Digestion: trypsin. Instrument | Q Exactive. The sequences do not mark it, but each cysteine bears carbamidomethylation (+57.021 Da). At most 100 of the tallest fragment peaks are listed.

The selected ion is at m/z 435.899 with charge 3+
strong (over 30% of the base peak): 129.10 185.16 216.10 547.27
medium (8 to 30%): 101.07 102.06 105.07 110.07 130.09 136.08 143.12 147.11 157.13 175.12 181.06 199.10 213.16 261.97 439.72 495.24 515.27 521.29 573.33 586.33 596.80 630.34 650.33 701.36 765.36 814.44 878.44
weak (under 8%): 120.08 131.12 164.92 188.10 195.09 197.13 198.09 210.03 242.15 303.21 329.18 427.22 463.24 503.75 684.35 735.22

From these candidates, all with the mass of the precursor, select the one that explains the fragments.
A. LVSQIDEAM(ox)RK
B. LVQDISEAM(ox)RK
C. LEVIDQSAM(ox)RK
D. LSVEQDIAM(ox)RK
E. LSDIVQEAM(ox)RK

LVSQIDEAM(ox)RK, labeled A.

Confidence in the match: confident
What each peak is: 101.07 (imm(Q)), 102.06 (imm(E)), 129.10 (y1-18), 130.09 (y1-17), 147.11 (y1), 185.16 (a2), 188.10 (internal SQ-28), 198.09 (internal SQ-18), 213.16 (b2), 216.10 (internal SQ), 242.15 (internal QI), 303.21 (y2), 329.18 (internal SQI), 439.72 (y7^2+), 495.24 (y8-17^2+), 503.75 (y8^2+), 515.27 (y9-64^2+), 521.29 (y4), 547.27 (y9^2+), 596.80 (y10^2+), 650.33 (y5), 701.36 (y6-64), 765.36 (y6), 814.44 (y7-64), 878.44 (y7)